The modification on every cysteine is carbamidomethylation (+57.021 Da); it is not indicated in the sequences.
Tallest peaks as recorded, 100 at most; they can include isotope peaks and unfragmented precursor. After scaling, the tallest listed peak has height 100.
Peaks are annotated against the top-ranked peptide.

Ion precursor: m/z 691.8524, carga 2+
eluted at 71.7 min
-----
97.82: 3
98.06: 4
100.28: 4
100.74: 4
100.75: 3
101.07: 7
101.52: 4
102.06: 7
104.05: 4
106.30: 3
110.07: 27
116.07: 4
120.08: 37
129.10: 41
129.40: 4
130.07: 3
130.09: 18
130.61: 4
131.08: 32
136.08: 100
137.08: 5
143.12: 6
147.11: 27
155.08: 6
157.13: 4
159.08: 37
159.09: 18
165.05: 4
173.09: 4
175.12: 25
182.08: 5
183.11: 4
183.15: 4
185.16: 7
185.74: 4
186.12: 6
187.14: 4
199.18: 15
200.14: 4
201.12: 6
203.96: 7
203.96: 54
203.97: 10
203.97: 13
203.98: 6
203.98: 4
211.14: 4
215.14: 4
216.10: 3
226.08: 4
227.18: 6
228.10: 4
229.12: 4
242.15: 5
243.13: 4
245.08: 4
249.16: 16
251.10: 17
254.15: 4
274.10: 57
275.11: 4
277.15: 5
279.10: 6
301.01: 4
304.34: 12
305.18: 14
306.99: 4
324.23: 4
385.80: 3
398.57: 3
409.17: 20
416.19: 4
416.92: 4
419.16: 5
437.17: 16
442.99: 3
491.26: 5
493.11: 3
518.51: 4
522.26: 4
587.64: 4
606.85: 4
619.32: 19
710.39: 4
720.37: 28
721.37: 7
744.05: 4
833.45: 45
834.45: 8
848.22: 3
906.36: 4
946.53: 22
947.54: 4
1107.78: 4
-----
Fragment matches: 147.11 = y1 +K | 305.18 = y3 +SA | 491.26 = y4 +W | 619.32 = y6 +GA | 720.37 = y7 +T | 833.45 = y8 +I | 946.53 = y9 +I | 159.08 = b2 +SA | 274.10 = b3 +D | 437.17 = b4 +Y | 129.10 = y1-H2O | 130.09 = y1-NH3 | 200.14 = y2-H2O | 201.12 = y2-NH3 | 419.16 = b4-H2O | 131.08 = a2 | 409.17 = a4 | 187.14 = int. IT-CO | 199.18 = int. II-CO | 215.14 = int. IT | 227.18 = int. II | 249.16 = int. YI-CO | 251.10 = int. DY-CO | 277.15 = int. YI | 279.10 = int. DY | 416.19 = int. TGAW | 136.08 = imm Y | 159.09 = imm W | 137.08 = imm Y M+1 | 275.11 = b3 M+1 | 721.37 = y7 M+1 | 834.45 = y8 M+1 | 947.54 = y9 M+1
Candidates:
  SADYIITGAWSAK (99%)
PTMs: none
Elemental formula: C63H95N15O20
Calculated mass: 1381.6878 Da
Precursor mass error: +1.8 ppm
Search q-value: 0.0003

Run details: Digestion of the proteins employed trypsin. The experiment used Q Exactive as its mass spectrometer.